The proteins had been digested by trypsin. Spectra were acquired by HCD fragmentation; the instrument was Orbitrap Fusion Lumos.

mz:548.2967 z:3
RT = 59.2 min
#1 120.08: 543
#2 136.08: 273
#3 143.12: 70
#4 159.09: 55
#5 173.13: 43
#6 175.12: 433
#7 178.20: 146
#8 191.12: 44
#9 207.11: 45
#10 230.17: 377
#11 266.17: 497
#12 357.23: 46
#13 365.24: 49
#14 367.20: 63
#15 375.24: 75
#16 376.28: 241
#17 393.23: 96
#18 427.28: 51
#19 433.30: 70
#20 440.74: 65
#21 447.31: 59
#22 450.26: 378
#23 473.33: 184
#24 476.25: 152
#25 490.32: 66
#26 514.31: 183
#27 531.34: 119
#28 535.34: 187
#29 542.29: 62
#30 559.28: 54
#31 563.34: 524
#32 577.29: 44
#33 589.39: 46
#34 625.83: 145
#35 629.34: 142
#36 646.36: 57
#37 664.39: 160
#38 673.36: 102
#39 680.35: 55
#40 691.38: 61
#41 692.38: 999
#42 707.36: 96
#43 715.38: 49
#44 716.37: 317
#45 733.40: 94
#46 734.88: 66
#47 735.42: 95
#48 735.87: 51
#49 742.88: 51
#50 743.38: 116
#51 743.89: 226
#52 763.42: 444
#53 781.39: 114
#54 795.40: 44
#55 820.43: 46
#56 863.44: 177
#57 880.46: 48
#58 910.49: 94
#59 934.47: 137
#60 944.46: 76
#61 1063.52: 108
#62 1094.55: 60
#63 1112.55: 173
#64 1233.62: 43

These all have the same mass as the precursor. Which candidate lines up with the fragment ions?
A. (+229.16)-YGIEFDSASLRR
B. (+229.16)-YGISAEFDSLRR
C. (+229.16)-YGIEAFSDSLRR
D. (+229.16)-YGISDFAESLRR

Select C ((+229.16)-YGIEAFSDSLRR). b and y ions matched: 11 for A, 10 for B, 18 for C and 9 for D.

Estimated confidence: 0.99
Identified fragments: {"y1 +R": 175.12, "y4 +SLR": 531.34, "y4++": 266.17, "y5 +D": 646.36, "y6 +S": 733.40, "y6++": 367.20, "y7 +F": 880.46, "y7++": 440.74, "y8++ +A": 476.25, "y11++ +GIE": 625.83, "b1 +(+229.16)-Y": 393.23, "b2 +G": 450.26, "b3 +I": 563.34, "b4 +E": 692.38, "b5 +A": 763.42, "b6 +F": 910.49, "b8 +SD": 1112.55, "b11++ +SLR": 734.88, "y3-NH3": 427.28, "y4-NH3": 514.31, "y5-NH3": 629.34, "y6-H2O": 715.38, "y6-NH3": 716.37, "y7-NH3": 863.44, "y8-NH3": 934.47, "y9-NH3": 1063.52, "y11-NH3": 1233.62, "b8-H2O": 1094.55, "a1": 365.24, "a3": 535.34, "a4": 664.39, "a5": 735.42, "prec-H2O+++": 542.29, "int(SLR)": 357.23, "imm. F": 120.08, "imm. Y": 136.08, "whole tag": 230.17}